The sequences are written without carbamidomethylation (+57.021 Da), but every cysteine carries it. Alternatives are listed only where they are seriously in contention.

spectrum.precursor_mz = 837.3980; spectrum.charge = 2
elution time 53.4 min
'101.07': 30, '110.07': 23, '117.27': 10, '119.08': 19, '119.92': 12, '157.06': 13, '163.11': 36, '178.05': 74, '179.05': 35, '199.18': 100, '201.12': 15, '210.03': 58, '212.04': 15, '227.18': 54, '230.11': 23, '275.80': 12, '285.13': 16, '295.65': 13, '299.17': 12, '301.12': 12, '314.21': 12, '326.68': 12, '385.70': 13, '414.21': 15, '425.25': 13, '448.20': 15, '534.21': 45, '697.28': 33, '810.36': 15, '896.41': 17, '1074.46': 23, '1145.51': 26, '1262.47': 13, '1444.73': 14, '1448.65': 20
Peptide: LLSSQATYLYHFAC, probable
Mods: only the fixed ones | Share of listed intensity explained: 51% | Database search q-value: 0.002 | Peptide ends: one end was not made by the enzyme | Stretches of unproven order: S4-Q5, T7-Y8, H11-A13
Interpreted peaks: immonium Q (101.07), immonium H (110.07), y1 (179.05), a2 (199.18), int(LS) (201.12), b2 (227.18), b3 (314.21), int(LYH) (414.21), int(YHF) (448.20), y4 (534.21), y5 (697.28), y6 (810.36), y8 (1074.46), y9 (1145.51)

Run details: Peptides were produced with trypsin as the protease. The fragmentation method was HCD, and the measurements were made on Q Exactive.